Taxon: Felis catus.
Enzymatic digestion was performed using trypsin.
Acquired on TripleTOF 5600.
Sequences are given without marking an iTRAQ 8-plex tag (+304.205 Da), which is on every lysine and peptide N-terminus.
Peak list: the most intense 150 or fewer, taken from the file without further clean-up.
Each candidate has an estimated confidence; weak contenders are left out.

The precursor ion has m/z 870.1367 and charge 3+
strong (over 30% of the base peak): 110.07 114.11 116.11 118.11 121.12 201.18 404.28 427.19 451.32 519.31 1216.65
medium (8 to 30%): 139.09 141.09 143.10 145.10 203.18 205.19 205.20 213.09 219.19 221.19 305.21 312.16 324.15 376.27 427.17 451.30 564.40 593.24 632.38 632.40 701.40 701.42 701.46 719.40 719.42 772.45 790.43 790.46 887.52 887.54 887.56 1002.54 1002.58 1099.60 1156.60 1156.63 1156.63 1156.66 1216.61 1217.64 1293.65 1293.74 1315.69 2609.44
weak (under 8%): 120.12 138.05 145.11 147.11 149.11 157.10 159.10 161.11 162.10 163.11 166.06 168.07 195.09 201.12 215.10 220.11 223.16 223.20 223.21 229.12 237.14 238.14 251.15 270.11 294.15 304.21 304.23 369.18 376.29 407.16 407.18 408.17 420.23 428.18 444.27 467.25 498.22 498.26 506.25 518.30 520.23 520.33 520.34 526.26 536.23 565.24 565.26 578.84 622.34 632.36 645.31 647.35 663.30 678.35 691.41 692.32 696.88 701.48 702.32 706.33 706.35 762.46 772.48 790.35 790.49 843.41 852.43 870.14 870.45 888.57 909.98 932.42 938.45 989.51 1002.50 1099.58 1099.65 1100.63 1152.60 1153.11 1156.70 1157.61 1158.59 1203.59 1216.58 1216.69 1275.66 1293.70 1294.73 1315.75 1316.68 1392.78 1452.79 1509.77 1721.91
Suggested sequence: VDISAPDVDVHGPDWHLK
Certainty: 0.99
Monoisotopic mass: 2607.3907 Da | Mass error: -0.9 ppm | Protein match: AHNAK nucleoprotein (AHNAK, A0ABI8ARF9) | Position in protein: 1285-1302 | Precursor neutral mass: 2607.388 Da | Order not fixed by the main ion series: V8-D9
Fragment annotation: 110.07 (immonium H); 114.11 (tag reporter); 116.11 (tag reporter); 118.11 (tag reporter); 120.12 (tag reporter); 121.12 (tag reporter); 195.09 (int(HG)); 201.12 (int(IS)); 213.09 (int(PD)); 237.14 (int(VH)); 270.11 (int(GPD)); 294.15 (int(VHG)); 312.16 (int(PDV)); 324.15 (int(WH)); 376.29 (a1+); 404.28 (b1+); 444.27 (y4++); 451.32 (y1+); 519.31 (b2+); 564.40 (y2+); 632.40 (b3+); 647.35 (y8++); 696.88 (y9++); 701.42 (b4-H2O+); 701.46 (y3+); 719.42 (b4+); 772.45 (b5-H2O+); 790.46 (b5+); 852.43 (b14-H2O++); 870.14 (parent+++); 887.52 (b6+); 887.54 (y4+); 909.98 (y13++); 1002.54 (b7+); 1002.58 (y5+); 1099.60 (y6+); 1156.63 (y7+); 1216.65 (b9+); 1293.70 (y8+); 1315.69 (b10+); 1392.78 (y9+); 1509.77 (b12+); 1721.91 (y12+)